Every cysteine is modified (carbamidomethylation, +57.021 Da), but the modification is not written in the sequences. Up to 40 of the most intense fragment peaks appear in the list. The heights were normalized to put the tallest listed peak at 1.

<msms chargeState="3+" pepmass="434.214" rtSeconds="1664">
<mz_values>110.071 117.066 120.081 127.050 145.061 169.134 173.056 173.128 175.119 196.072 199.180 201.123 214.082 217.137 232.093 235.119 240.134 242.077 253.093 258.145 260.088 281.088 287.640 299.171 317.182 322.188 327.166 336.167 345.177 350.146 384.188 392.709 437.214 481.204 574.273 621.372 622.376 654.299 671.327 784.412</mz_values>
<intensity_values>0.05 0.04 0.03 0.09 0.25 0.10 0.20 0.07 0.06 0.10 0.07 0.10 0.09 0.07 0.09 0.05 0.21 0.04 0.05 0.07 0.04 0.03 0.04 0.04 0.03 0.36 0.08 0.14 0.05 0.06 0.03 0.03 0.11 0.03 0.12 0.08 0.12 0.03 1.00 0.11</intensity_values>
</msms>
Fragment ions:
mz,ion
175.119,y1 +R
322.188,y2 +F
437.214,y3 +D
574.273,y4 +H
287.640,y4 2+
671.327,y5 +P
336.167,y5 2+
784.412,y6 +I
392.709,y6 2+
173.056,b2 +DG
260.088,b3 +S
654.299,y5-NH3
242.077,b3-H2O
145.061,a2
232.093,a3
173.128,int SI-CO
201.123,int SI
235.119,int PH
240.134,int GSI-H2O
253.093,int HD
258.145,int GSI
345.177,int SGSI
350.146,int PHD
110.071,imm(H)
120.081,imm(F)
Best hit: DGSGSIIPHDFR (confidence 99%)
PTMs: none
Formula: C56H85N17O19
Source protein: Integrin alpha-M (ITGAM, P11215)
Neutral mass: 1299.620 Da
Stretches of unproven order: D1-G2, G4-I6

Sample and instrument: The biological source of the sample is Homo sapiens. The sample: clinical group: histologically normal; time: adult; material: monocytes; extract: basic reversed-phase peptide fractionation; method: basic reversed-phase fractionation, LTQ Orbitrap Velos; fraction: 03. Fragmentation mode: HCD.